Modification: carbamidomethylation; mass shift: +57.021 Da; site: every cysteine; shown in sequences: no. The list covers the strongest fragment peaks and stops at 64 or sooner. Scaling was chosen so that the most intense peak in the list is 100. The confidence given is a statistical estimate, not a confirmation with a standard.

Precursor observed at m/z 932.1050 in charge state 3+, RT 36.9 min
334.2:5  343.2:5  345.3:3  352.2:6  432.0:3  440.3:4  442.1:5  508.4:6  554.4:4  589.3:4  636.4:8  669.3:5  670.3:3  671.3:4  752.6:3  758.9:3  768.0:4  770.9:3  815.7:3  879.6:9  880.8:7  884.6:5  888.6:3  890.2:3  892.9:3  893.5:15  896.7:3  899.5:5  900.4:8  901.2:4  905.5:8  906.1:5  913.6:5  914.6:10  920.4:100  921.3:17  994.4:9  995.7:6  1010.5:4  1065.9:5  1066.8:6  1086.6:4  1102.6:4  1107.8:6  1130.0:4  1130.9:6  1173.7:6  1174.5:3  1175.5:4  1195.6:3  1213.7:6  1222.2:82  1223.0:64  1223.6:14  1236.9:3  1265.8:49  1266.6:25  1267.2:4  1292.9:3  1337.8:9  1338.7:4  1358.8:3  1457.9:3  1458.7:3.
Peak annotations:
y3 +AVR: 345.3
y4 +Y: 508.4
y5 +K: 636.4
y7 +QD: 879.6
y7^2: 440.3
y8 +D: 994.4
y9 +I: 1107.8
y9^2: 554.4
y11 +TE: 1337.8
y19^2: 1130.0
y20^2 +S: 1173.7
y21^2 +P: 1222.2
y22^2 +S: 1265.8
b3 +[Formyl]-VHS: 352.2
b11: 1195.6
b12 +Y: 1358.8
b3-H2O: 334.2
b9-H2O: 888.6
y11+i: 1338.7
Match: [Formyl]-VHSPSGALEECYVTEIDQDKYAVR [0.85] or anything else [0.15]
Elemental formula: C120H184N32O43S; Precursor mass error: +0.6 ppm; Explained intensity: 35%

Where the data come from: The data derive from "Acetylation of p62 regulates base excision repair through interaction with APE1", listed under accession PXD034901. The sample comes from Homo sapiens. Sample conditions: material: cells; genotype: Flag-p62 K264Q (acetylation-mimic) expression; treatment: pull-down bait Flag-p62-K264Q; extract: Flag-M2 affinity purification. Cleaved with trypsin. Acquired on LTQ Orbitrap Elite with CID. Low-resolution MS/MS; allow 0.5 m/z on fragment masses.